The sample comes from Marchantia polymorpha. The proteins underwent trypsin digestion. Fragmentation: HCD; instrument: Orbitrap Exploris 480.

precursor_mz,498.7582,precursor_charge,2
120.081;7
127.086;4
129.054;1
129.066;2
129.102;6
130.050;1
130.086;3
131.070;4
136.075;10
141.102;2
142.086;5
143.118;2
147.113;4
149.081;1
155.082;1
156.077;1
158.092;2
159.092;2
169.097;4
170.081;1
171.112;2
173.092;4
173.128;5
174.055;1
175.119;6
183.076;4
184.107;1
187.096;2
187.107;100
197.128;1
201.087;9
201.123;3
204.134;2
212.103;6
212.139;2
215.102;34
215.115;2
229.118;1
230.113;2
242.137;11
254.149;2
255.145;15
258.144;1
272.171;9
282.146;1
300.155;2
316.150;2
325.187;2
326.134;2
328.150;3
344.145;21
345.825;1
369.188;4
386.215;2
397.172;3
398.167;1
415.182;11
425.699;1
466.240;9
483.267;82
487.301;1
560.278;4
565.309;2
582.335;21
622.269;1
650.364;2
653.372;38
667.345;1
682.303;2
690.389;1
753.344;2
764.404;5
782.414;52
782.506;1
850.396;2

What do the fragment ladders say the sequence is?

The precursor at m/z 498.7582, charge 2+, has a neutral mass of 995.502 Da.

We read the y series from the C-terminus, starting from water plus a proton (19.018):
y1 175.119: +156.101 = R
y2 272.171: +97.052 = P
y3 386.215: +114.044 = N
y4 483.267: +97.052 = P
y5 582.335: +99.068 = V
y6 653.372: +71.037 = A
y7 782.414: +129.042 = E
The whole peptide (MH+) lies 214.10 above the last y ion, matching a gap consistent with D + V

In the b series, reading runs from the N-terminus and begins at a proton (1.007):
b2 215.102: +214.095 = a gap consistent with D + V
b3 344.145: +129.043 = E
b4 415.182: +71.037 = A

Result: (214.095 Da)EAVPNPR, incomplete where a mass is shown.

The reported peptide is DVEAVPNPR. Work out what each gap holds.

DV weighs 214.095, for the gap of 214.095.
The whole peptide comes to 995.504 Da, against 995.502 measured.

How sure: almost certain
What each peak is:
187.11	a2
483.27	y4
782.41	y7
653.37	y6
215.10	b2
344.15	b3
582.34	y5
255.15	y2-NH3
242.14	y4^2
415.18	b4
272.17	y2
466.24	y4-NH3
201.09	internal-EA
212.10	internal-PN
175.12	y1
764.40	y7-H2O
369.19	y3-NH3
183.08	internal-EA-H2O
173.09	internal-EA-CO
201.12	internal-VE-CO
397.17	b4-H2O
386.22	y3
565.31	y5-NH3
143.12	internal-AV-CO
316.15	a3
326.13	b3-H2O
158.09	y1-NH3
300.16	internal-VEA
171.11	internal-AV
197.13	internal-VP
229.12	internal-VE
282.15	internal-VEA-H2O
184.11	internal-PN-CO